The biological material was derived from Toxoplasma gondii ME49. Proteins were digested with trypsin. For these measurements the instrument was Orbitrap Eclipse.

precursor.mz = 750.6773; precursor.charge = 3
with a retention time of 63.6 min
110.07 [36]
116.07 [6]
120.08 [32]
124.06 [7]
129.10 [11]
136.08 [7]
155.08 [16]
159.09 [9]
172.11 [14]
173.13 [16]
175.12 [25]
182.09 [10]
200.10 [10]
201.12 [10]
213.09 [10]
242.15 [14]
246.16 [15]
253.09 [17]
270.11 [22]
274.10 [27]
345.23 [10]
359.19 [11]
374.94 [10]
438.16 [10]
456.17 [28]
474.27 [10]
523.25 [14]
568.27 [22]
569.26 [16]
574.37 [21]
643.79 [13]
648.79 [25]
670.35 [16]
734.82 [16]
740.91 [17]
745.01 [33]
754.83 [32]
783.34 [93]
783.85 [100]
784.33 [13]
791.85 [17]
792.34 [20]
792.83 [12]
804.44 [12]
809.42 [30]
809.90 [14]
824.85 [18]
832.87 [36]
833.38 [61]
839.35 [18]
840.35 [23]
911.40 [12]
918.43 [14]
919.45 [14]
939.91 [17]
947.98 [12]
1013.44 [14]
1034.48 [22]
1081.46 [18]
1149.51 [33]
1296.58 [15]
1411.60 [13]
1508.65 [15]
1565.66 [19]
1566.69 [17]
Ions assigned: [(120.08, "imm F"), (155.08, "int GP"), (172.11, "a(2)"), (175.12, "y(1)"), (182.09, "b(2)-H2O"), (200.10, "b(2)"), (213.09, "int PD"), (270.11, "int GPD"), (274.10, "int TDG"), (345.23, "y(3)"), (456.17, "b(5)-NH3"), (568.27, "b(6)-H2O"), (569.26, "b(6)-NH3"), (574.37, "y(5)"), (648.79, "y(11)(2+)"), (745.01, "precursor-NH3(3+)"), (754.83, "y(13)(2+)"), (783.34, "y(14)(2+)"), (783.85, "y(14)(2+)+i"), (832.87, "y(15)(2+)"), (833.38, "y(15)(2+)+i"), (919.45, "y(8)"), (1034.48, "y(9)"), (1149.51, "y(10)"), (1296.58, "y(11)"), (1411.60, "y(12)"), (1508.65, "y(13)"), (1565.66, "y(14)")]
Shortlist:
1. QATDGIVGPDFDDDDDKTGLR	0.99
Modified residues: none
Elemental formula: C93H144N26O39
Precursor error: +0.7 ppm
Bonds covered: 12 of 20
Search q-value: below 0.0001
Protein: Putative rRNA methyltransferase (TGME49_207990, S8GUX4)
Residues: 744-764
Neutral mass: 2249.010 Da